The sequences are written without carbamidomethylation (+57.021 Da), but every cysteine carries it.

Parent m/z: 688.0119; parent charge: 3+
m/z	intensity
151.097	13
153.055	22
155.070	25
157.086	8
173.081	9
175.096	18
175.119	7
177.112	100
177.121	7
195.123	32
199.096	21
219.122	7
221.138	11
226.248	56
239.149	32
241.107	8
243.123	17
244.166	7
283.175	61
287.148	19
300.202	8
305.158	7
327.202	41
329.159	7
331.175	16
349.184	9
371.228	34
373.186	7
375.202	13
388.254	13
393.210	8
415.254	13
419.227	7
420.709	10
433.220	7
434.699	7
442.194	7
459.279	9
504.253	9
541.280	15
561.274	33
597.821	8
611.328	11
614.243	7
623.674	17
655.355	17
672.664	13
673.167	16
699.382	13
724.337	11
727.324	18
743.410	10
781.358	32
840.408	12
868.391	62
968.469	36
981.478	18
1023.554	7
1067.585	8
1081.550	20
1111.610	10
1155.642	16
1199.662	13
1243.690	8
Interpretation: DPSAAGDILQILSGYGASGNR [99%]
PTMs: none
Molecular formula: C87H140N26O32
Theoretical neutral mass: 2061.0127 Da
Error: +0.6 ppm
Matched intensity: 29%
Backbone bonds with an ion: 13 of 20
Neutral mass: 2061.014 Da
Order not shown by the fragments: D1-A5, G6-D7, S18-N20
Fragment annotation: {"y1": 175.119, "y4": 433.220, "y5": 504.253, "y6": 561.274, "y7": 724.337, "y8": 781.358, "y9": 868.391, "y9^2+": 434.699, "y10": 981.478, "b5": 442.194, "b7": 614.243, "b8": 727.324, "b9": 840.408, "b10": 968.469, "b11": 1081.550, "y3-NH3": 329.159, "int ILSG": 371.228}

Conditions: Sample organism: Arabidopsis thaliana. Experimental condition: strain: Col-0; genotype: wild type; material: root; treatment: abscisic acid (ABA); dose: 50 µM; time: 0 min; extract: phosphopeptide enrichment (HAMMOC). The protease used was trypsin. Mass spectrometer Q Exactive, fragmentation HCD.